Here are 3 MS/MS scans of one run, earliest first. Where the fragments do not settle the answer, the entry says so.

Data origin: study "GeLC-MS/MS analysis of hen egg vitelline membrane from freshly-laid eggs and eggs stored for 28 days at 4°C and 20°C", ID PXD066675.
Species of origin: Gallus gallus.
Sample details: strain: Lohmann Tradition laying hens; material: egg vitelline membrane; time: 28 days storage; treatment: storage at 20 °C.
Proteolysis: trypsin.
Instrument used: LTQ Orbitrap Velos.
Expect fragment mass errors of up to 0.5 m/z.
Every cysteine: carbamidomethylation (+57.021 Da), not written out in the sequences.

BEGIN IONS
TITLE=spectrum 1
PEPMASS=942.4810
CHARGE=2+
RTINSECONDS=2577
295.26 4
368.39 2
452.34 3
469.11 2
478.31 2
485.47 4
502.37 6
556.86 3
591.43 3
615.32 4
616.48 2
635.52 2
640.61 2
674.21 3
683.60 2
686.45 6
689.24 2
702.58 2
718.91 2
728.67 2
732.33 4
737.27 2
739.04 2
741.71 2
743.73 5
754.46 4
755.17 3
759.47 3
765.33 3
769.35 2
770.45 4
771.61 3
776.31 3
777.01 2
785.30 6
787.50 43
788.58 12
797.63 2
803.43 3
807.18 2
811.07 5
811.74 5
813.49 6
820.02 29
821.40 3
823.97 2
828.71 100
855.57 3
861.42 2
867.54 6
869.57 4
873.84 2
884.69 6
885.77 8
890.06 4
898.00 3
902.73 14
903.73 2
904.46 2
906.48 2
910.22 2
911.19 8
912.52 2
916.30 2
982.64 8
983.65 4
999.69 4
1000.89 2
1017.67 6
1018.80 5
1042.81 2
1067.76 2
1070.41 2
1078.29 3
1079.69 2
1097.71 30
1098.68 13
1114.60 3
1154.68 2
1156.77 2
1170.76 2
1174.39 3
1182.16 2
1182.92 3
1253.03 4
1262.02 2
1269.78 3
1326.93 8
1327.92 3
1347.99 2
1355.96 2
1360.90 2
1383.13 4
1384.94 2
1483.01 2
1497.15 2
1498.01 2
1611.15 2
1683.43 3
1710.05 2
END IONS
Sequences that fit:
- VESPQGLRDDTALNNVR, 0.99
Fragment annotation:
  502.37 y4
  615.32 y5
  616.48 y5 isotope
  686.45 y6
  770.45 y7-17
  787.50 y7
  788.58 y7 isotope
  828.71 y15(2+)
  867.54 b8
  885.77 y8-17
  902.73 y8
  903.73 y8 isotope
  982.64 b9
  983.65 b9 isotope
  999.69 y9-18
  1000.89 y9-18 isotope
  1017.67 y9
  1018.80 y9 isotope
  1079.69 b10-18
  1097.71 b10
  1098.68 b10 isotope
  1156.77 y10-17
  1326.93 y12-17
  1327.92 y12-17 isotope
  1710.05 b16

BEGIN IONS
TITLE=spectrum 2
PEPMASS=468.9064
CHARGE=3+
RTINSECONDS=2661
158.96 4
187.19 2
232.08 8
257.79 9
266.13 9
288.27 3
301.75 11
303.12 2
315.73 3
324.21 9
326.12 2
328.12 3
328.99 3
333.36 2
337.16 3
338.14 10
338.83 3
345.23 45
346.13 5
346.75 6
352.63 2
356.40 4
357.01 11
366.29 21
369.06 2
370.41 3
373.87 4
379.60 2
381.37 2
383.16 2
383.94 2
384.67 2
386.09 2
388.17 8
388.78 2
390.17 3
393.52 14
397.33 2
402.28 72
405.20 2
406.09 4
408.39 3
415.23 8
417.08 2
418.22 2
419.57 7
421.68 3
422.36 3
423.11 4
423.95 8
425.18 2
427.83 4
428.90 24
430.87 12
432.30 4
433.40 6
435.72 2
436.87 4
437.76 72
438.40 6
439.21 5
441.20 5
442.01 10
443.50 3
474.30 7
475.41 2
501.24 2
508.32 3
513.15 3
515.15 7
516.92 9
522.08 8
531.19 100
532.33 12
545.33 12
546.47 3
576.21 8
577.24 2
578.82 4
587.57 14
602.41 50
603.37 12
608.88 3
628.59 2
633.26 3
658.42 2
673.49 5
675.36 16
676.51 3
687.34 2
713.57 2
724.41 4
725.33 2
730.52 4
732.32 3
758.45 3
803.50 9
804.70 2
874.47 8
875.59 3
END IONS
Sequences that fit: unidentified

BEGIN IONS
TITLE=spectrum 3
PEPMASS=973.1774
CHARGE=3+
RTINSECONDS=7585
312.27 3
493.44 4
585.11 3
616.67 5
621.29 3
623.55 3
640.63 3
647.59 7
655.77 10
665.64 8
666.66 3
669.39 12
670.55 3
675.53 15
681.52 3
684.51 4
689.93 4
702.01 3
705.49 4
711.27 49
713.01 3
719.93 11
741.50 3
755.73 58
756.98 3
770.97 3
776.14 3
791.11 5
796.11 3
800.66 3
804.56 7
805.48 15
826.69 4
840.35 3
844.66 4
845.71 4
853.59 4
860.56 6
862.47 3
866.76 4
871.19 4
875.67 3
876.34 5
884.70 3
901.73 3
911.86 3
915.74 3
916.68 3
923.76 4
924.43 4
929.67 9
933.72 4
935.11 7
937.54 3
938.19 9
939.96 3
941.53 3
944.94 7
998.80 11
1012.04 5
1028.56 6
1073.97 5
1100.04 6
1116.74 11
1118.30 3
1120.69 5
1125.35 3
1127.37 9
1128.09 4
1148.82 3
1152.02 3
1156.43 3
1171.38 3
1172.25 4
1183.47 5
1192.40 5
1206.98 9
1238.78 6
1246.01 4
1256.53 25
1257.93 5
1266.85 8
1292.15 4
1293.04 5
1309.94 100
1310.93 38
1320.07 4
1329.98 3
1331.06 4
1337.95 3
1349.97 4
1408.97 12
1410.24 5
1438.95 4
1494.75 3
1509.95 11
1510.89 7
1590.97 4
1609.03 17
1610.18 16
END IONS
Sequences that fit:
- TASYLEPYDLLTAAVPITDTLYVM[Oxidation]LK, 0.90
Fragment annotation:
  655.77 y11(2+)
  665.64 b6
  666.66 b6 isotope
  669.39 y5
  670.55 y5 isotope
  711.27 b13-18(2+)
  719.93 b13(2+)
  755.73 b14(2+)
  776.14 y14(2+)
  826.69 y15(2+)
  853.59 b16(2+)
  998.80 y8
  1125.35 b21(2+)
  1127.37 y20(2+)
  1206.98 b22(2+)
  1256.53 b23(2+)
  1266.85 b11
  1309.94 y11
  1310.93 y11 isotope
  1408.97 y12
  1438.95 b13
  1509.95 b14
  1510.89 b14 isotope
  1590.97 b15-18
  1609.03 b15
  1610.18 b15 isotope